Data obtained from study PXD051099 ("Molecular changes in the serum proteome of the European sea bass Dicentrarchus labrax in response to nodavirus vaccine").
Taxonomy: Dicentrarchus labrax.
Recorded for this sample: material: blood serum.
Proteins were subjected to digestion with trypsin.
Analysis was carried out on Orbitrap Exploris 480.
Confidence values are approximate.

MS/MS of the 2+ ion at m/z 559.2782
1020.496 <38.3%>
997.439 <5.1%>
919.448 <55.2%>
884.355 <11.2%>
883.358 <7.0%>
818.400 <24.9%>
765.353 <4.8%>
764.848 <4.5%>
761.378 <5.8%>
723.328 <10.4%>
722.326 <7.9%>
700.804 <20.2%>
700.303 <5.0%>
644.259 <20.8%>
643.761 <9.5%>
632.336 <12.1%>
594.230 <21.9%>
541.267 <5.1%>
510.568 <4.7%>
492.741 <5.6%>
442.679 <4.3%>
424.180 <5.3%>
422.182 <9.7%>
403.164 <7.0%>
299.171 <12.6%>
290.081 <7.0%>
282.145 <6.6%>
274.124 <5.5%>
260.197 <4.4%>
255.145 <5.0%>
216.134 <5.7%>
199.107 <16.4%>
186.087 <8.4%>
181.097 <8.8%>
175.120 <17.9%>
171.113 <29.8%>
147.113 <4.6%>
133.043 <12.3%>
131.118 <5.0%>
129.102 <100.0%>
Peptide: PTTGETNLER
Posterior probability: 0.99
Formula: C45H76N14O19; Theoretical neutral mass: 1116.5411 Da; Cleavages seen: 6 of 9; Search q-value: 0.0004; Source protein: Inter-alpha-trypsin inhibitor heavy chain 3b, tandem duplicate 1 (LOC127372346, A0A8P4KPX1); Position in protein: 377-386; Cleavage: one end was not made by the enzyme; Order taken from the database: T6-E9
Assigned peaks:
1020.496 <38.3%> y(9)
997.439 <5.1%> n/a
919.448 <55.2%> y(8)
884.355 <11.2%> n/a
883.358 <7.0%> n/a
818.400 <24.9%> y(7)
765.353 <4.8%> n/a
764.848 <4.5%> n/a
761.378 <5.8%> y(6)
723.328 <10.4%> n/a
722.326 <7.9%> n/a
700.804 <20.2%> n/a
700.303 <5.0%> n/a
644.259 <20.8%> n/a
643.761 <9.5%> n/a
632.336 <12.1%> y(5)
594.230 <21.9%> n/a
541.267 <5.1%> n/a
510.568 <4.7%> n/a
492.741 <5.6%> n/a
442.679 <4.3%> n/a
424.180 <5.3%> n/a
422.182 <9.7%> n/a
403.164 <7.0%> n/a
299.171 <12.6%> n/a
290.081 <7.0%> n/a
282.145 <6.6%> b(3)-H2O
274.124 <5.5%> n/a
260.197 <4.4%> n/a
255.145 <5.0%> n/a
216.134 <5.7%> n/a
199.107 <16.4%> b(2)
186.087 <8.4%> n/a
181.097 <8.8%> b(2)-H2O
175.120 <17.9%> y(1)
171.113 <29.8%> a(2)
147.113 <4.6%> n/a
133.043 <12.3%> n/a
131.118 <5.0%> n/a
129.102 <100.0%> n/a